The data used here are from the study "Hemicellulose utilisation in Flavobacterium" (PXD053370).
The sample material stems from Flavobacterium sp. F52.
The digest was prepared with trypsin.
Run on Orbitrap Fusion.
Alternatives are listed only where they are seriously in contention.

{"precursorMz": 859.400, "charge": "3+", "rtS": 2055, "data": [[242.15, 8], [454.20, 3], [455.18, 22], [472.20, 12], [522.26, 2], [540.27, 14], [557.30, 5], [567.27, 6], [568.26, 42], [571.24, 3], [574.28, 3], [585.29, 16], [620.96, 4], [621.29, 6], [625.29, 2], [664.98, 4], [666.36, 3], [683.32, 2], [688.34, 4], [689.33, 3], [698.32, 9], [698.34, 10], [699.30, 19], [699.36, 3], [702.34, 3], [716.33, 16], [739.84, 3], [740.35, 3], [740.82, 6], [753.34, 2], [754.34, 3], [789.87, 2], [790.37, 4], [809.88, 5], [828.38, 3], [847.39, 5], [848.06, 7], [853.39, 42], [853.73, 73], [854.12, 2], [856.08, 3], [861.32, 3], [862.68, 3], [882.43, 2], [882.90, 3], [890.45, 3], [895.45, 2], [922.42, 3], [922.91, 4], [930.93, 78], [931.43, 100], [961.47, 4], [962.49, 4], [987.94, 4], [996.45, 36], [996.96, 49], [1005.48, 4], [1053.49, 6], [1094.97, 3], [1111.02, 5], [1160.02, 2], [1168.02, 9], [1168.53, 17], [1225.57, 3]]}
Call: QLDDIMPANVNTEMSNHYNITR
Probability: 90%
Cleavages seen: 8 of 21
Order taken from the database: Q1-L2, P7-N9, V10-N11, T12-E13, M14-H17, Y18-R22
Peak labels: 242.15 = b2, 454.20 = b4-H2O, 455.18 = b4-NH3, 472.20 = b4, 557.30 = a5, 567.27 = b5-H2O, 568.26 = y9(2+), 585.29 = b5, 666.36 = y5, 683.32 = y11(2+), 698.32 = b6-H2O, 699.30 = b6-NH3, 716.33 = b6, 789.87 = y13(2+), 790.37 = y13(2+) isotope, 853.39 = precursor-H2O(3+), 853.73 = precursor-NH3(3+), 922.42 = y16-NH3(2+), 922.91 = y16-NH3(2+) isotope, 930.93 = y16(2+), 931.43 = y16(2+) isotope, 987.94 = y17-NH3(2+), 996.45 = y17(2+), 996.96 = y17(2+) isotope, 1168.02 = y20(2+), 1168.53 = y20(2+) isotope